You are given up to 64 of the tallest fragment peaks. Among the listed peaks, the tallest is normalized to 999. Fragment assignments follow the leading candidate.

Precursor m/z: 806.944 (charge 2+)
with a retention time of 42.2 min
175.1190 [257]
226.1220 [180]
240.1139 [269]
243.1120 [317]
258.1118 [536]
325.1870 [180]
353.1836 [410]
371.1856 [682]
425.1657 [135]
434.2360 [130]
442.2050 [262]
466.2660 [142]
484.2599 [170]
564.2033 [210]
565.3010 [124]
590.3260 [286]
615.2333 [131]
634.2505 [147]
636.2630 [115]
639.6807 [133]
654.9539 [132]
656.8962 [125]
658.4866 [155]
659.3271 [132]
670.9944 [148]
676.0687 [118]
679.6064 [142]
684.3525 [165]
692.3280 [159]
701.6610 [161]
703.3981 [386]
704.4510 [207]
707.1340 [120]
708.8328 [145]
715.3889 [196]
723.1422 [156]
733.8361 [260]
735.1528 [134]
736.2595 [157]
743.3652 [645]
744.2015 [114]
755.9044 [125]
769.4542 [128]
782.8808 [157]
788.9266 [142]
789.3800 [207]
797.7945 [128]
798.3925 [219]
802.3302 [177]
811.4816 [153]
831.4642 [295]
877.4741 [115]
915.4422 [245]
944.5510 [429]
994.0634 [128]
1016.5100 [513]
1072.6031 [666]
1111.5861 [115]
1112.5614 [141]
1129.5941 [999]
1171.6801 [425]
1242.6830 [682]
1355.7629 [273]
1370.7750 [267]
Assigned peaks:
175.1190  y1 +R
434.2360  y4 +STA
590.3260  y6 +GV
831.4642  y8 +QL
944.5510  y9 +L
1072.6031  y10 +Q
1171.6801  y11 +V
1370.7750  y13 +QA
243.1120  b2 +NQ
442.2050  b4 +QA
Match: NQQAVQLQLGVSTAR
P(correct): 99%
Modified residues: none
Formula: C67H117N23O23
Calculated mass: 1611.8693 Da
Share of listed intensity explained: 22%
Bonds covered: 8 of 14
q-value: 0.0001

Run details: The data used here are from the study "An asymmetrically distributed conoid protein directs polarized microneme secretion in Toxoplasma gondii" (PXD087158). The biological material was derived from Toxoplasma gondii ME49. Experimental condition: extract: streptavidin enrichment of biotinylated proteins, in-gel tryptic digest. The digesting enzyme was trypsin.